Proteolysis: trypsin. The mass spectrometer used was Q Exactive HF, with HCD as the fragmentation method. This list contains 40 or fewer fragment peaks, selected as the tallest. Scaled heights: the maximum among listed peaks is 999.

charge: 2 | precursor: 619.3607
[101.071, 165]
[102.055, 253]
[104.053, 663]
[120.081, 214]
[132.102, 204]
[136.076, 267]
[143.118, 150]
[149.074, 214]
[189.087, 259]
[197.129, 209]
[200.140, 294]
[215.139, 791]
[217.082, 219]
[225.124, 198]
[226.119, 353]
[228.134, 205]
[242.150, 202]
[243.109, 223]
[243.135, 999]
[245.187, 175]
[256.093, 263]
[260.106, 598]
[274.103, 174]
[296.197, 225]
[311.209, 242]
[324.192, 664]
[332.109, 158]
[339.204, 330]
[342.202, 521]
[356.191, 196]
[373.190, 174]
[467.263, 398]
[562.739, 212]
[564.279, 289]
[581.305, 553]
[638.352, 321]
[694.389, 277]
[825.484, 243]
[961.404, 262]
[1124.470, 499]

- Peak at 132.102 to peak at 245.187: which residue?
  The two peaks differ by 113.085; this matches leucine or isoleucine (L/I), residue mass 113.084.

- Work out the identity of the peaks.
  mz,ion
101.07,imm(Q)
102.06,a1+
132.10,y1+
215.14,a2+
225.12,b2-H2O+
226.12,int APG
242.15,int GAI
243.14,b2+
245.19,y2+
324.19,b3-H2O+
339.20,int PGAI
342.20,b3+
356.19,int IQN
467.26,int PGAIQ
581.31,int PGAIQN
638.35,b7+
825.48,y8+

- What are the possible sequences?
  ELVAPGAIQNLI
Certainty: 99%

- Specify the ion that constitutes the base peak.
  The signal at m/z 243.135 corresponds to b2+, namely the first 2 residues (EL), charge 1+.

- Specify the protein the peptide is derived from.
  Multifunctional protein URA2 (URA2, P07259), residues 1891 to 1902.